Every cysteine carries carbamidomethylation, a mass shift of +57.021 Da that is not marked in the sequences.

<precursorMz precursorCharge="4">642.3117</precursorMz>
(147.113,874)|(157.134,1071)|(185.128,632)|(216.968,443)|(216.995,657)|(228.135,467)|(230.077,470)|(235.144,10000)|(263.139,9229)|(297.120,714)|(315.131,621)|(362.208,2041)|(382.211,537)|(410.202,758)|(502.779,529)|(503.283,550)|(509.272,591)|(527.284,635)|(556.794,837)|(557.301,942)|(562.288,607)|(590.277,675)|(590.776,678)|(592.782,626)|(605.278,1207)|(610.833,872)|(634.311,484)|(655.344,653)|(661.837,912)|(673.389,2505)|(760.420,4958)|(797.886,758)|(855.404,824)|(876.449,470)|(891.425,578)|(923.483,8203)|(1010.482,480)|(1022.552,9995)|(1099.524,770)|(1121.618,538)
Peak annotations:
m/z 147.113: y1
m/z 297.120: b3-H2O
m/z 315.131: b3
m/z 410.202: b4-H2O
m/z 509.272: b5-H2O
m/z 527.284: b5
m/z 562.288: y10²⁺
m/z 655.344: b6
m/z 661.837: y12²⁺
m/z 797.886: y15²⁺
m/z 855.404: y16²⁺
m/z 1010.482: y9
Putative peptide: ENALVQMADGSQAQLAM[Oxidation]SHLNGHK, 90%
Chemical formula: C105H172N34O37S2
Theoretical neutral mass: 2565.2064 Da
Error: +4.4 ppm
Share of listed intensity explained: 12%
Backbone bonds with an ion: 9 of 23
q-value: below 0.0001
Source protein: Polypyrimidine tract-binding protein 1 (PTBP1, Q8WN55)
Protein's organism: Bos taurus
Order not fixed by the main ion series: E1-A3, L4-V5, M7-A8, G10-Q12, A13-Q14, A16-H23
Probable co-eluting peptide: YVVYSGLENIK [z=2] - b2 263.139, b3 362.208, y4 503.283, y6 673.389, y7 760.420, y8 923.483, y9 1022.552, y10 1121.618

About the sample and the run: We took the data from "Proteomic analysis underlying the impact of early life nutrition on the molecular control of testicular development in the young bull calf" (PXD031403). The material is from Bos taurus. Holstein bull calves were fed a high or moderate plane of nutrition for the first 12 weeks of life. Testes parenchyma proteomes were compared to see how early life nutrition affects testicular development. Sample details: material: testes parenchyma. Proteolysis was carried out with trypsin. Mass spectrometer: Q Exactive. Fragmentation method: HCD.